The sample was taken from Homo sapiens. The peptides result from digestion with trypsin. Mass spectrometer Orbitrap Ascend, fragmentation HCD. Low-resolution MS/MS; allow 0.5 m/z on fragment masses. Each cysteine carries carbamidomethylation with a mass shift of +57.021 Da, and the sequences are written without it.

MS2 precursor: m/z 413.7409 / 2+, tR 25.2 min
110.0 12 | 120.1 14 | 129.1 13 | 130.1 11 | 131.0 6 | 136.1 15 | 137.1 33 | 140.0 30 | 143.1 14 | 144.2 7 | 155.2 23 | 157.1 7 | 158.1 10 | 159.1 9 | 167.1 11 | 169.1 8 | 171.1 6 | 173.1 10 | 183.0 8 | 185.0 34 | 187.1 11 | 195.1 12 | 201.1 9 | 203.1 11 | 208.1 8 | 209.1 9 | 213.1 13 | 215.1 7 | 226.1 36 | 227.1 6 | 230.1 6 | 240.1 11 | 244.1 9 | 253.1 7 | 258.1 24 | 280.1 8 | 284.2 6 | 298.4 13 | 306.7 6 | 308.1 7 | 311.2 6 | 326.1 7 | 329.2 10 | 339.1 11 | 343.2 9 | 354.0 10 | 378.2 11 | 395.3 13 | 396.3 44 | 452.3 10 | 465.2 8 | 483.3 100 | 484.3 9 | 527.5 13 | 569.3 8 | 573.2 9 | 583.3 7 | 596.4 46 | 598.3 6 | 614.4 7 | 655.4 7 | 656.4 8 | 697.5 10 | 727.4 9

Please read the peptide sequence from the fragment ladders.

Precursor m/z 413.7409, charge 2+, neutral mass 825.467 Da.

The y ladder begins at 19.018 (water plus a proton) and is read from the C-terminus:
y(n) 155.2: +136.2 = a gap, left open
y(n) 226.1: +70.9 = A
y(n) 339.1: +113.0 = L/I
y(n) 396.3: +57.2 = G
y(n) 483.3: +87.0 = S
y(n) 596.4: +113.1 = L/I
y(n) 697.5: +101.1 = T
Delta (MH+ - last y): 129.0 = E

Result: ETLSGLA{136.2}, incomplete where a mass is shown. I and L are not distinguished.

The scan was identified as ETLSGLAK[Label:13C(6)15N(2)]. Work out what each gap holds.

K[Label:13C(6)15N(2)] weighs 136.109, for the gap of 136.2.
Total: 825.469 Da calculated, 825.467 Da from the precursor.

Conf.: 99%
Explained peaks: {"137.1": "y1-H2O", "155.2": "y1", "203.1": "a2", "208.1": "y2-H2O", "209.1": "y2-NH3", "213.1": "b2-H2O", "226.1": "y2", "326.1": "b3-H2O", "339.1": "y3", "396.3": "y4", "483.3": "y5", "484.3": "y5 13C", "583.3": "b6-H2O", "596.4": "y6", "697.5": "y7"}